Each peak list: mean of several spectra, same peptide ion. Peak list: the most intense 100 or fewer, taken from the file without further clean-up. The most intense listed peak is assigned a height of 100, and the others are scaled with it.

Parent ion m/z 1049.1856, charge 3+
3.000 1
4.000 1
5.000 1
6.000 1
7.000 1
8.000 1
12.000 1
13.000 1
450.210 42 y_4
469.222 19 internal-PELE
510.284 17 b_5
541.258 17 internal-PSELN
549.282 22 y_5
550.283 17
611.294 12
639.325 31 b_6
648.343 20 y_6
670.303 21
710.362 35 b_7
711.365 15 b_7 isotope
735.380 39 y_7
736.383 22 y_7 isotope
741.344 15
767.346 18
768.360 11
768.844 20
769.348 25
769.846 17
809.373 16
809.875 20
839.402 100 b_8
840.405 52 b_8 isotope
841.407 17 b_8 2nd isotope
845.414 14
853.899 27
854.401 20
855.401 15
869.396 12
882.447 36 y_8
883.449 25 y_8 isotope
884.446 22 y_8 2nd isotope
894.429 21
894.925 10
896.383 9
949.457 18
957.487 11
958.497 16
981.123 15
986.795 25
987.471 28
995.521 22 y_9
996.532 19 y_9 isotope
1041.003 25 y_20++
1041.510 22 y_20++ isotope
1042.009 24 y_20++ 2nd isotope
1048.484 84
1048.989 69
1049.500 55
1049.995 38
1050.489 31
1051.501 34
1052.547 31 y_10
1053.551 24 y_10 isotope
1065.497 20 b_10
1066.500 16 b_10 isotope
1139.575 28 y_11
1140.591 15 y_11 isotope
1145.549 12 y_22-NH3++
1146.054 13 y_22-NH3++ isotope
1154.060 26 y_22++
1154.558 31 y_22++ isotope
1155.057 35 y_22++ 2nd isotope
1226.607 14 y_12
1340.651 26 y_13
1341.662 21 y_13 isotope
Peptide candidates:
1) AVPELEAEPEPSELNTVNSSGLFSVVSTDK: 99%
Formula: C136H217N33O52 | Theoretical neutral mass: 3144.5350 Da | Bond coverage: 15 of 29 | Order not fixed by the main ion series: A1-L5, P9-E10, P11-V17, S27-K30

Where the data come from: Organism(s): Zea mays. The data were collected using CID fragmentation.